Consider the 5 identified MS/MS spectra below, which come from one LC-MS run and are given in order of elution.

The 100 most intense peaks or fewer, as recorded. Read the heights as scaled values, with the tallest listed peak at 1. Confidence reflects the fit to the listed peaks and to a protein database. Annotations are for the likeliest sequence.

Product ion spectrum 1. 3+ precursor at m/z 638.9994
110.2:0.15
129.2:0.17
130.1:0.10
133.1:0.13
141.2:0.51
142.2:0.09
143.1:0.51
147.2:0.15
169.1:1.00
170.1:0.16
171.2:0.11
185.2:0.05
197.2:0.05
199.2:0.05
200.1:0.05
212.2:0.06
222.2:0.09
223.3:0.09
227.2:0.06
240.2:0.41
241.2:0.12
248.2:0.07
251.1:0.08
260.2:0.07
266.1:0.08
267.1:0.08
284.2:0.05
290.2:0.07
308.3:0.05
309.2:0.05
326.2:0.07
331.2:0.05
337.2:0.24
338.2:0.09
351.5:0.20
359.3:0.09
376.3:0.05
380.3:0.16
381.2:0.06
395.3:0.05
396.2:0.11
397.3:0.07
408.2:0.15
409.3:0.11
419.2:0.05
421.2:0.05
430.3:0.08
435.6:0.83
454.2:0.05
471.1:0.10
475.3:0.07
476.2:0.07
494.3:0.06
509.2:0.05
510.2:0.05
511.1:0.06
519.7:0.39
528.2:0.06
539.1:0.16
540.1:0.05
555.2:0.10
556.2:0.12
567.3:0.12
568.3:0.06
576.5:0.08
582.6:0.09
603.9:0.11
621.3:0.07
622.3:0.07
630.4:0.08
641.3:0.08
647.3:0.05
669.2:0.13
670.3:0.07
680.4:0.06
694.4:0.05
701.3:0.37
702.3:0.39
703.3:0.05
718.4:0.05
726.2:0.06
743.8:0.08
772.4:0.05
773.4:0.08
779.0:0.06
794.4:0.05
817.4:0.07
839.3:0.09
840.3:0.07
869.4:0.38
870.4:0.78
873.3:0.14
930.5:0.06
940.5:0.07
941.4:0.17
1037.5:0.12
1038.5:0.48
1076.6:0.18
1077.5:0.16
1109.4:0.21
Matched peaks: 110.2 imm(H) | 129.2 y1-H2O | 143.1 a2 | 147.2 y1 | 260.2 y2 | 331.2 b3 | 359.3 y3 | 430.3 y4 | 519.7 b14^3 | 539.1 y10^2 | 567.3 y5 | 582.6 y15^3 | 680.4 y6 | 726.2 b6 | 743.8 b13^2 | 779.0 b14^2 | 794.4 y7 | 839.3 b7 | 873.3 y15^2 | 1076.6 y10 | 1077.5 y10 13C
Matches:
1. GLC[Carbamidomethyl]EEHLPGQNIHAVLK, probability 90%

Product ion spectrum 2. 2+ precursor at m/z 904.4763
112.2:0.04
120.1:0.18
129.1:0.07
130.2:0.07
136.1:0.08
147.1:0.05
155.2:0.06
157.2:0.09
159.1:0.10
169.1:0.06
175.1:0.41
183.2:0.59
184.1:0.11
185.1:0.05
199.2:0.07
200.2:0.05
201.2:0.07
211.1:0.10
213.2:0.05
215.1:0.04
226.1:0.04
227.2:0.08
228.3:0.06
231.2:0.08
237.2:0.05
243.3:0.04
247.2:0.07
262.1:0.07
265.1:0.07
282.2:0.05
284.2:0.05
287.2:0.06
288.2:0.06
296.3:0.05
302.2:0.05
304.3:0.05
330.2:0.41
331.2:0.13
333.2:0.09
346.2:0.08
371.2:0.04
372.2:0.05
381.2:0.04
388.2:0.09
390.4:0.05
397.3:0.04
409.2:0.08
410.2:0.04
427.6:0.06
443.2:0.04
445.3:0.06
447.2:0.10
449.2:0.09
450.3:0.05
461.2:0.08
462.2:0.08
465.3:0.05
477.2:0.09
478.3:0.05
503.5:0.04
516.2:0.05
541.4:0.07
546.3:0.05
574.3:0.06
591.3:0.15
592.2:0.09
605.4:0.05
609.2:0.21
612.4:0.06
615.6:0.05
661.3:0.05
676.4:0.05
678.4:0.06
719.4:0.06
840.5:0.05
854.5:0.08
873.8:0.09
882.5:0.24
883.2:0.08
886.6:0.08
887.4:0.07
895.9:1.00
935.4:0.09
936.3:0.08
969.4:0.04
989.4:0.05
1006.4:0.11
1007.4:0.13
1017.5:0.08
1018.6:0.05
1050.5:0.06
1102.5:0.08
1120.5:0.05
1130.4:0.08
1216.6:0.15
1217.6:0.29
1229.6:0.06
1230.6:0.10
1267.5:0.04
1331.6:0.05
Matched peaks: 129.1 a1 | 136.1 imm(Y) | 157.2 y1-H2O | 159.1 imm(W) | 175.1 y1 | 211.1 b2-NH3 | 287.2 y2-NH3 | 304.3 y2 | 388.2 y3-NH3 | 541.4 b5 | 574.3 y4-NH3 | 591.3 y4 | 612.4 b6 | 661.3 y5-NH3 | 678.4 y5 | 854.5 b8 | 895.9 parent-H2O^2 | 1017.5 b9 | 1018.6 b9 13C | 1217.6 b11 | 1267.5 y10
Matches:
1. RAITVANQYISWTER, probability 99%

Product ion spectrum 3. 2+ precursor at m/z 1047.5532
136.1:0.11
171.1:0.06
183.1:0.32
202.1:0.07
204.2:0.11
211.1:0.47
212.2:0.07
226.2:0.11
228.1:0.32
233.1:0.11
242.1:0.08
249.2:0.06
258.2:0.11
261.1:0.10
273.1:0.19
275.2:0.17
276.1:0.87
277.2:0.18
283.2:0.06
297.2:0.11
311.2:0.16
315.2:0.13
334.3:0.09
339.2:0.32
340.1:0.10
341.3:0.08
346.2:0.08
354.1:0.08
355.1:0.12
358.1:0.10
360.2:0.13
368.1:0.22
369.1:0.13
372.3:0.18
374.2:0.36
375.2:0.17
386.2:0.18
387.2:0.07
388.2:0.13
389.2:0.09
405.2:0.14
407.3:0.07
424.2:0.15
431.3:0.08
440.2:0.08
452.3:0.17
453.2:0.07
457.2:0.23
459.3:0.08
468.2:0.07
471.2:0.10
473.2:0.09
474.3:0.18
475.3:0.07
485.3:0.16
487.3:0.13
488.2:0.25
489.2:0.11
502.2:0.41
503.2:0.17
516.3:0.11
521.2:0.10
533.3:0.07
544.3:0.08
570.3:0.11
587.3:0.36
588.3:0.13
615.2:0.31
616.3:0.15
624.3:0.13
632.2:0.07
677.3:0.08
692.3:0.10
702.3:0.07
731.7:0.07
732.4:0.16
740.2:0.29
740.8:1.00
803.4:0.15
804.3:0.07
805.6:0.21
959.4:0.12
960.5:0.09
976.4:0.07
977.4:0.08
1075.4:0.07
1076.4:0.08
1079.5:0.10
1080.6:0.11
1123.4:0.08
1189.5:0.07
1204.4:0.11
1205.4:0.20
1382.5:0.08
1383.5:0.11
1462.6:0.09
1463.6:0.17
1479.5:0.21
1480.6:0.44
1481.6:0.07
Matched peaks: 136.1 imm(Y) | 171.1 b2 | 242.1 b3 | 258.2 y2-H2O | 276.1 y2 | 311.2 a4 | 339.2 b4 | 374.2 y3-NH3 | 424.2 a5 | 452.3 b5 | 453.2 b5 13C | 471.2 y4-NH3 | 488.2 y4 | 489.2 y4 13C | 587.3 a6 | 615.2 b6 | 616.3 b6 13C | 702.3 y6 | 740.8 y13^2 | 803.4 y7 | 804.3 y7 13C | 959.4 y9
Matches:
1. IGAPLYPPYYGVTTLPDTR, probability 95%

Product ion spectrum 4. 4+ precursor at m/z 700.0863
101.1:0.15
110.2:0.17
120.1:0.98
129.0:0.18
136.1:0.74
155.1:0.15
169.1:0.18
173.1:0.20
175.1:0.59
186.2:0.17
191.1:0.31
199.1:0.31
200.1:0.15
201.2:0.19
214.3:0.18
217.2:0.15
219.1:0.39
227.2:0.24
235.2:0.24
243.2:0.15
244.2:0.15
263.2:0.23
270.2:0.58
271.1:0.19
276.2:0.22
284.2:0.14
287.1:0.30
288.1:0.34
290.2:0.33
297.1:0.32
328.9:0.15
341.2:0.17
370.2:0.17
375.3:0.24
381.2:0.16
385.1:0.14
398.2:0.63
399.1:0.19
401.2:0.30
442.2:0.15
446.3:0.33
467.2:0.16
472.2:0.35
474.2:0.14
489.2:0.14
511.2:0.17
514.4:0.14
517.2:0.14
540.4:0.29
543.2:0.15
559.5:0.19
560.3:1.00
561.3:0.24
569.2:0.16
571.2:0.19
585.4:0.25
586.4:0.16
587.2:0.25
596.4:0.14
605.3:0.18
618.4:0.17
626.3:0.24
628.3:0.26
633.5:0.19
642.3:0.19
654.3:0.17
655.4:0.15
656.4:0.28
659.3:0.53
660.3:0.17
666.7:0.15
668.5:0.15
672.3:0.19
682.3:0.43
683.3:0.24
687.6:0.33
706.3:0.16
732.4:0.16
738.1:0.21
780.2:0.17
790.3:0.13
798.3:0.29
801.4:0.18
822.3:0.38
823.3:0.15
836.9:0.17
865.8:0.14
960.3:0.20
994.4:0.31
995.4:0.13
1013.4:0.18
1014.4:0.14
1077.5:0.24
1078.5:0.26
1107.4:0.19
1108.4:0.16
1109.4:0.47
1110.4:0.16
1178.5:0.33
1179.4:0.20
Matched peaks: 110.2 imm(H) | 120.1 imm(F) | 136.1 imm(Y) | 175.1 y1 | 276.2 y2 | 375.3 y3 | 446.3 y4 | 467.2 b4 | 543.2 y5-NH3 | 560.3 y5 | 561.3 y5 13C | 642.3 y6-NH3 | 659.3 y6 | 660.3 y6 13C | 790.3 b7 | 822.3 y7 | 823.3 y7 13C | 960.3 b9 | 994.4 y9 | 995.4 y9 13C | 1109.4 y10 | 1110.4 y10 13C | 1178.5 b11 | 1179.4 b11 13C
Matches:
1. FDGFVHSIGFAPGDQLDGDYVNAVTR, probability 99%

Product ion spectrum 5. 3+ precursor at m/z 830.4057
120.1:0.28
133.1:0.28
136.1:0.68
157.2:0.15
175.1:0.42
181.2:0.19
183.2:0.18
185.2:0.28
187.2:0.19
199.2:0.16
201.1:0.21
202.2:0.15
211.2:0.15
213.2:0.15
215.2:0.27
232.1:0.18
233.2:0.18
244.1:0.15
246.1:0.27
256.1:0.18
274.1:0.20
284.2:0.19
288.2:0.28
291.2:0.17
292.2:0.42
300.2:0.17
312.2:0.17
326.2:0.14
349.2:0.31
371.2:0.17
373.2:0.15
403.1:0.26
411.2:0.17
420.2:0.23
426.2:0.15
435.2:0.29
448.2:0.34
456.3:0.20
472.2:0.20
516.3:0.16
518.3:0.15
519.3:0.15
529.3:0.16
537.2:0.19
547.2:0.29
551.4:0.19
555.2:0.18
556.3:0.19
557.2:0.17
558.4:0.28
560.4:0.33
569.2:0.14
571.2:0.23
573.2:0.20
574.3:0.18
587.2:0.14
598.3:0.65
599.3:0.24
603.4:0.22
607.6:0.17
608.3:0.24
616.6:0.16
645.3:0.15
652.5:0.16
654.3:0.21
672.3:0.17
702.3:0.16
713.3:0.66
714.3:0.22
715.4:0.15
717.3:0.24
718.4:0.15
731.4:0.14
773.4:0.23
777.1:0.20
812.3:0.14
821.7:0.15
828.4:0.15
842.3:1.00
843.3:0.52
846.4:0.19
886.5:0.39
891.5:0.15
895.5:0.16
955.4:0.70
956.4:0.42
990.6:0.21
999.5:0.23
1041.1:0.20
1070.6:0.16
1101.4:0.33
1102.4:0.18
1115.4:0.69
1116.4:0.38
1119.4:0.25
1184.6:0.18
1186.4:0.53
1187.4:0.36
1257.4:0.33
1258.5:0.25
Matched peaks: 120.1 imm(F) | 136.1 imm(Y) | 175.1 y1 | 288.2 y2 | 292.2 b2 | 349.2 b3 | 420.2 a4 | 435.2 y3 | 448.2 b4 | 519.3 a5 | 529.3 b5-H2O | 547.2 b5 | 551.4 b11-H2O^2 | 558.4 y8^2 | 560.4 b11^2 | 587.2 b6-NH3 | 598.3 y4 | 599.3 y4 13C | 652.5 b13^2 | 713.3 y5 | 714.3 y5 13C | 717.3 b7 | 828.4 b8-H2O | 842.3 y6 | 843.3 y6 13C | 846.4 b8 | 955.4 y7 | 956.4 y7 13C | 1101.4 b20^2 | 1115.4 y8 | 1116.4 y8 13C | 1186.4 y9 | 1187.4 y9 13C | 1257.4 y10 | 1258.5 y10 13C
Matches:
1. YQGVVGLEGDTLAAC[Carbamidomethyl]LEDYFLR, probability 99%

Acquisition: The sample originates from Salmonella phage SPN3US. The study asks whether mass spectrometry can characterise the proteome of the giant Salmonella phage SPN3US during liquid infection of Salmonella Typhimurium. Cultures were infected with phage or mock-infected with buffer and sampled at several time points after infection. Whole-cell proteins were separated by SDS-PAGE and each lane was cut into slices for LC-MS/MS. Conditions of this sample: material: cells; medium: M9CA medium with glucose. The protease used was trypsin. Acquired on Orbitrap Fusion Lumos. Fragments were measured at unit resolution, so match them within 0.5 m/z.